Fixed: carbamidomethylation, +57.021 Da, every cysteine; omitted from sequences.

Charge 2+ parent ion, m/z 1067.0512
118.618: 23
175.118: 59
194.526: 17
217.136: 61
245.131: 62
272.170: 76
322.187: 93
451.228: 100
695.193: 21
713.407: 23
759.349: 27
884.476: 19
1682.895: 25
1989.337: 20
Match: MLIAQRPSLTEEVVDEFR
Certainty: 90%
Modified residues: none
Formula: C93H153N25O30S
Monoisotopic mass: 2132.0936 Da
Precursor error: -2.7 ppm
Explained intensity: 68%
Bond coverage: 5 of 17
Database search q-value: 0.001
Precursor neutral mass: 2132.088 Da
Stretches of unproven order: M1-L2, I3-R6, P7-D15
Peak labels: y3 (451.228), y2 (322.187), b2 (245.131), a2 (217.136), y1 (175.118), b15 (1682.895), b6 (713.407)

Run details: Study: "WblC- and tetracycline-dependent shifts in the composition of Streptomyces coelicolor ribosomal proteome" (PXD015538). The sample originates from Streptomyces coelicolor A3(2). The sample: strain: A3(2); material: 70S ribosome fraction; genotype: wild type; treatment: untreated. Digested with trypsin. The instrument in this experiment was Q Exactive; ions were fragmented by HCD.